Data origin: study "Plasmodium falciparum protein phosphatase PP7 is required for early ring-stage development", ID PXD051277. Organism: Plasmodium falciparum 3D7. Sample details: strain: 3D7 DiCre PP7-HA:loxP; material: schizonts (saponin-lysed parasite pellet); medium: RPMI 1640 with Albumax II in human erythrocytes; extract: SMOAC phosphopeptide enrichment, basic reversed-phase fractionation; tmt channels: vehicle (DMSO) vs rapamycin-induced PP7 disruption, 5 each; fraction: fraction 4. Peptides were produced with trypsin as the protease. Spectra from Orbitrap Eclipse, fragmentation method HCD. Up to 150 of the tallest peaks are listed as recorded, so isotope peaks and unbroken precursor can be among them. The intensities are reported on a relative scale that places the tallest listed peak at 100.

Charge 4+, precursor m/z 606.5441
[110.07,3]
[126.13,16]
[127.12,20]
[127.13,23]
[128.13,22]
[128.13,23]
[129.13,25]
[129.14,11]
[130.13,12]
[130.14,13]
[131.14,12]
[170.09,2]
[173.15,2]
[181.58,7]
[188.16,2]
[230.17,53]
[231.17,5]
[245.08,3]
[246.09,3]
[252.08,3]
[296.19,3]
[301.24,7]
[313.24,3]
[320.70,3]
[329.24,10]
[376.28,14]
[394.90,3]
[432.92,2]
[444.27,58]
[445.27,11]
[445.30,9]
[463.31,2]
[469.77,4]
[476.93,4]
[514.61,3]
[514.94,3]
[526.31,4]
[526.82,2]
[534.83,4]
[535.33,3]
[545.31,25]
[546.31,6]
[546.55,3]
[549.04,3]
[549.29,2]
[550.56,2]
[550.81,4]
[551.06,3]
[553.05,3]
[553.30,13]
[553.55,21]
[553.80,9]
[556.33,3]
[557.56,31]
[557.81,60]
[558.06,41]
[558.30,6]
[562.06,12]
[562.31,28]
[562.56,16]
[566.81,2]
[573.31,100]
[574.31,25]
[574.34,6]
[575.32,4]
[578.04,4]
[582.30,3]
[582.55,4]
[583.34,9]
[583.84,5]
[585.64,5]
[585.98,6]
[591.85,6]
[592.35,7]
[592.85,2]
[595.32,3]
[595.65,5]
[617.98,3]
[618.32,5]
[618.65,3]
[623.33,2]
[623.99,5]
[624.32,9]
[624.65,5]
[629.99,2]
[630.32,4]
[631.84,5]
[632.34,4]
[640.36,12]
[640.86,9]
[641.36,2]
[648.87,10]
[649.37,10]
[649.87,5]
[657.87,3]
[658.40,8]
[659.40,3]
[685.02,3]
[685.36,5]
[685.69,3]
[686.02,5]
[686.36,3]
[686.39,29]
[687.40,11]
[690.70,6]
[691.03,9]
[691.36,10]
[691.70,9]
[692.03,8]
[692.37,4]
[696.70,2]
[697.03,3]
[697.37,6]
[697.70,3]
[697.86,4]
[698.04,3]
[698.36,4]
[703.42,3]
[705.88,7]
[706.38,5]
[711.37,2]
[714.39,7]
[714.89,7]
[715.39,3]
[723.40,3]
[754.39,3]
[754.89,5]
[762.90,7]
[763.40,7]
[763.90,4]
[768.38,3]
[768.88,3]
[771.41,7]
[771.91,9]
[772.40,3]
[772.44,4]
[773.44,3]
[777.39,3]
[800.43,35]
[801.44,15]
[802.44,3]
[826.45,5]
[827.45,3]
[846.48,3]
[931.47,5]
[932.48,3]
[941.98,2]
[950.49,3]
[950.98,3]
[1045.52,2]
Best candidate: [TMT6plex]-VDEINMNNLS[Phospho]RRES[Phospho]K[TMT6plex] (almost certain, 99%)
Mass error: -0.4 ppm; Explained intensity: 48%; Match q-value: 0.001; Observed mass: 2422.147 Da
Identified fragments: reporter ion (126.13) | reporter ion (127.12) | reporter ion (127.13) | reporter ion (128.13) | reporter ion (128.13) | reporter ion (129.13) | reporter ion (129.14) | reporter ion (130.13) | reporter ion (130.14) | reporter ion (131.14) | cleaved tag (230.17) | cleaved tag isotope (231.17) | a1+ (301.24) | b1+ (329.24) | y1+ (376.28) | b2+ (444.27) | b2+ isotope (445.27) | y2-H3PO4+ (445.30) | a3+ (545.31) | a3+ isotope (546.31) | b3+ (573.31) | b3+ isotope (574.31) | y3-H3PO4+ (574.34) | b3+ 2nd isotope (575.32) | a4+ (658.40) | a4+ isotope (659.40) | b4+ (686.39) | b4+ isotope (687.40) | a5+ (772.44) | a5+ isotope (773.44) | b5+ (800.43) | b5+ isotope (801.44) | b5+ 2nd isotope (802.44) | b6+ (931.47) | b6+ isotope (932.48) | b7+ (1045.52)